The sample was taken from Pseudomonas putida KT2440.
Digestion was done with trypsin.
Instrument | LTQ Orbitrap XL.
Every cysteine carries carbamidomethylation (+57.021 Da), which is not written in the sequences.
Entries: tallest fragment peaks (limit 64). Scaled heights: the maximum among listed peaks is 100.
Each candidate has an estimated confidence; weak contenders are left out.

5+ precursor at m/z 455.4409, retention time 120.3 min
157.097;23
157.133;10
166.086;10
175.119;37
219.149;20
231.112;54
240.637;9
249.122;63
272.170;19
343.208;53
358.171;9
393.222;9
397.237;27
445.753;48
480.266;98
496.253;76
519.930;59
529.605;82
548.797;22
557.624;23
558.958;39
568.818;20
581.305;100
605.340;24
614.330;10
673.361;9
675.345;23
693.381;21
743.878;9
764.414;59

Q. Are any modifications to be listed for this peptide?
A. No, nothing to report.

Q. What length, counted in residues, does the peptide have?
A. Number of residues: 22.

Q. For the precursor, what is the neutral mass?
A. 2272.168 Da, the result of (m/z minus 1.00728) times 5.

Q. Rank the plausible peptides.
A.
1. GVEFVALAHGDDKAVANVHAPR (almost certain, 99%)

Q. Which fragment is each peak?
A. 175.119 y1+ | 272.170 y2+ | 343.208 y3+ | 480.266 y4+ | 240.637 y4++ | 693.381 y6+ | 764.414 y7+ | 393.222 y11+++ | 675.345 y13++ | 743.878 y14++ | 496.253 y14+++ | 519.930 y15+++ | 557.624 y16+++ | 581.305 y17+++ | 614.330 y18+++ | 157.097 b2+

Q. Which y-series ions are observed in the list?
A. y1, y2, y3, y4, y6, y7, y11, y13, y14, y15, y16, y17 and y18.